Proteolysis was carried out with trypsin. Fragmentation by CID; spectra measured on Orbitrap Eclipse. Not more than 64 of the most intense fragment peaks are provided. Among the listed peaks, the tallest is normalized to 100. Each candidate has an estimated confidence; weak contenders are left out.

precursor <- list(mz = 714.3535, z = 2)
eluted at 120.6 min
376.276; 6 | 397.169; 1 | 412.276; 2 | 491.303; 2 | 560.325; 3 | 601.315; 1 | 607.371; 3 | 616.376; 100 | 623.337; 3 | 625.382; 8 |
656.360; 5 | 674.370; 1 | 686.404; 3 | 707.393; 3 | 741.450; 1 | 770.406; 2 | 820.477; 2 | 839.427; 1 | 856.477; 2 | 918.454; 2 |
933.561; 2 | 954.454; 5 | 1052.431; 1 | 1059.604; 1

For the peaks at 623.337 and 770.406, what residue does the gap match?
Observed difference: 147.069. Matching residue: phenylalanine (F). Residue mass: 147.068.

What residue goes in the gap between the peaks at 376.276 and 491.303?
Spacing 115.027 -> aspartate (D), residue mass 115.027.

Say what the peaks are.
376.276: y1, 491.303: y2, 918.454: y5, 397.169: b1, 623.337: b3, 770.406: b4, 1052.431: b6, 560.325: y3-H3PO4, 707.393: y4-H3PO4, 820.477: y5-H3PO4, 933.561: y6-H3PO4, 412.276: b2-H3PO4, 839.427: b5-H3PO4, 954.454: b6-H3PO4

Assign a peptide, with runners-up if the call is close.
(+229.16)-S(+79.97)LLFS(+79.97)DK(+229.16) [0.95]

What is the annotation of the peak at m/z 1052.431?
m/z 1052.431: b6, the first 6 residues (SLLFSD), charge 1+.

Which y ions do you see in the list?
y1, y2 and y5.

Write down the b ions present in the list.
b1, b3, b4 and b6.